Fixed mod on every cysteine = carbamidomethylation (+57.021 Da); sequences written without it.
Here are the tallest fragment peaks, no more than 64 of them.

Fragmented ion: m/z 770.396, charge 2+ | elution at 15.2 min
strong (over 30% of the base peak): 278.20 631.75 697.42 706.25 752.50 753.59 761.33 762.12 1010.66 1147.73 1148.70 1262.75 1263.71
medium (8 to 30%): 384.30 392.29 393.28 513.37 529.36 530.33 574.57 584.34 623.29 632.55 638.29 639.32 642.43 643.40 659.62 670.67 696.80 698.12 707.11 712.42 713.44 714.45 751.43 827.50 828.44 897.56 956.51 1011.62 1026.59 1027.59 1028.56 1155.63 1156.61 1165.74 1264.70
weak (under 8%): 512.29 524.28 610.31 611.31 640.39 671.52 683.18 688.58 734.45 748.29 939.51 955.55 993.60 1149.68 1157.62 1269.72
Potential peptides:
1. KAALEAQNALHN[Deamidated]MK (0.90)
2. KAALEAQN[Deamidated]ALHNMK (0.10)
The site of the modification is ambiguous.
Formula: C65H110N20O21S | Calculated monoisotopic mass: 1538.7875 Da | Explained intensity: 53% | Bond coverage: 11 of 13 | Protein's organism: Homo sapiens | Neutral mass: 1538.777 Da
Annotation under the best match: 278.20 [y2+] | 384.30 [b4+] | 393.28 [y3+] | 512.29 [y4-H2O+] | 513.37 [b5+] | 530.33 [y4+] | 574.57 [b11++] | 584.34 [b6+] | 643.40 [y5+] | 706.25 [y13++] | 712.42 [b7+] | 714.45 [y6+] | 761.33 [precursor-H2O++] | 828.44 [y7+] | 897.56 [b9+] | 939.51 [y8-NH3+] | 956.51 [y8+] | 993.60 [b10-NH3+] | 1010.66 [b10+] | 1011.62 [b10+ isotope] | 1027.59 [y9+] | 1028.56 [y9+ isotope] | 1147.73 [b11+] | 1148.70 [b11+ isotope] | 1156.61 [y10+] | 1157.62 [y10+ isotope] | 1262.75 [b12+] | 1263.71 [b12+ isotope] | 1269.72 [y11+]

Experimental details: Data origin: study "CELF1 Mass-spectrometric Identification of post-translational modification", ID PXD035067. The specimen is from Homo sapiens. Experimental condition: strain: MCF-10A; material: cells, GFP-CELF1 immunoprecipitate gel band; genotype: overexpression of GFP-tagged wild-type CELF1; extract: trypsin digest. Proteolytic enzyme: trypsin. Measured on Orbitrap Fusion Lumos (CID). Expect fragment mass errors of up to 0.5 m/z.